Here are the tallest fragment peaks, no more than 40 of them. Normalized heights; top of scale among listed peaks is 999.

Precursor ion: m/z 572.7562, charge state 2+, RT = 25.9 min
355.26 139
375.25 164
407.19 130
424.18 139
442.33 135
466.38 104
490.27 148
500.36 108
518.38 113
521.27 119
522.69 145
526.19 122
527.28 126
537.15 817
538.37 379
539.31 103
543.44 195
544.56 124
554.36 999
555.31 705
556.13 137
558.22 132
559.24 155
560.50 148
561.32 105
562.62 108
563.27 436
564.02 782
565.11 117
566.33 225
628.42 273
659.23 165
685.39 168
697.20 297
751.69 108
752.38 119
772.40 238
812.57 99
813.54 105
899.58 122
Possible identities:
1. EGWSFYNNK (near certain, 99%)
Modifications: none; Molecular formula: C53H69N13O16; Calculated monoisotopic mass: 1143.4985 Da; Explained intensity: 19%; Backbone bonds with an ion: 3 of 8; From protein: Macrophage mannose receptor 1 (MRC1, A0A3Q2KUR5); Measured neutral mass: 1143.498 Da
Peak assignments: precursor-H2O++ (564.02); y6 (772.40); y5 (685.39); y3 (375.25); b3-H2O (355.26); y4-NH3 (521.27); b6-H2O (752.38)

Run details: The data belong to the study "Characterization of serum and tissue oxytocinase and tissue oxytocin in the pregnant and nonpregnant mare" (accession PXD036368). Sampled organism(s): Equus caballus. Tissue homogenized in RIPA buffer, SDS-PAGE, gel bands excised, in-gel trypsin digestion; nanoLC on PepMap C18 with a 60 min gradient, Orbitrap Fusion positive mode, DDA with CID ion-trap MS/MS. Proteins were subjected to digestion with trypsin. Spectrometer: Orbitrap Fusion. Expect fragment mass errors of up to 0.5 m/z.